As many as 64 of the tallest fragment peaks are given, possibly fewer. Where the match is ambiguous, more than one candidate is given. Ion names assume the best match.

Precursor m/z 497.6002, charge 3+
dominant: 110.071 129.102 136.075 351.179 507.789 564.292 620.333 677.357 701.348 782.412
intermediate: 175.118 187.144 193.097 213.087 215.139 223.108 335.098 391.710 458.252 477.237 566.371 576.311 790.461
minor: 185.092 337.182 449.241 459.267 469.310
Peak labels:
immonium H	110.071
immonium Y	136.075
y1	175.118
int. LT-CO	187.144
int. LT	215.139
b5++	351.179
b7-H2O++	449.241
b7++	458.252
y4	477.237
b4	564.292
y5	576.311
y6	677.357
b5	701.348
Possible peptides:
1) RPFYHLTVTNSR	99%
PTMs: none | Precursor error: -0.2 ppm | Share of listed intensity explained: 53% | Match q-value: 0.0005 | Source protein: Small ribosomal subunit protein bS16 (rpsP, Q88MV6) | Residues: 14-25 | Protein's organism: Pseudomonas putida | Precursor neutral mass: 1489.779 Da

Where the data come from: Sample origin: Pseudomonas putida KT2440. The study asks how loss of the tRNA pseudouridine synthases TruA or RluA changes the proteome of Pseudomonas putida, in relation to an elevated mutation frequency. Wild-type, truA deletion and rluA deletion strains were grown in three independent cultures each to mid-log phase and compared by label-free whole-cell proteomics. Sample conditions: strain: PaW85 (KT2440 isogenic); material: whole cells; genotype: truA deletion; medium: M9 glucose + casamino acids; time: mid-log phase. Digestion was done with trypsin. MS used: LTQ Orbitrap XL.